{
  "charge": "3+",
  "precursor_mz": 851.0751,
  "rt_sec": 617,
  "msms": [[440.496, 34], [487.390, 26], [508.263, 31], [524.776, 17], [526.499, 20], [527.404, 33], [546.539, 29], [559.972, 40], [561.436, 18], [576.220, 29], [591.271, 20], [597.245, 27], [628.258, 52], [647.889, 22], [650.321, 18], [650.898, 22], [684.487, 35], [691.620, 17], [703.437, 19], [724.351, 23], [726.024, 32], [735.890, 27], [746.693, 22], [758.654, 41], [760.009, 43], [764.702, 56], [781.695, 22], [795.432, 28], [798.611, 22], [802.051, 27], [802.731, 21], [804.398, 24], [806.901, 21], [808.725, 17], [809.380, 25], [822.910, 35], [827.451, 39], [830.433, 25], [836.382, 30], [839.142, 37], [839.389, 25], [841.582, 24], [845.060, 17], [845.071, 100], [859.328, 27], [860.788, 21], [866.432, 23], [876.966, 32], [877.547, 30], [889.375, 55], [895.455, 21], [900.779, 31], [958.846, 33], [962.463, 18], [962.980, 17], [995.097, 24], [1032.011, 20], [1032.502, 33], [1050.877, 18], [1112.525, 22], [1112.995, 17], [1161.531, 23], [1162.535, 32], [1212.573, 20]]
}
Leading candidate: KTVETRDGQVINETSQHHDDLE
Assignment confidence: 60%
Could also be: none of these 40%
Observed mass: 2550.203 Da
Labelled peaks:
- 508.263: b9^2+
- 597.245: y10-NH3^2+
- 628.258: y5
- 735.890: b13^2+
- 830.433: b7
- 845.071: p-H2O^3+
- 962.463: b17^2+
- 1161.531: y20^2+

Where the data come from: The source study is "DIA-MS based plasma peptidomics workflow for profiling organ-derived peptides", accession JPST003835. The sample was taken from Mus musculus. Conditions of this sample: material: cerebellum; extract: endogenous peptide extract. Peptides analyzed as is, no protease digest. The instrument was timsTOF HT.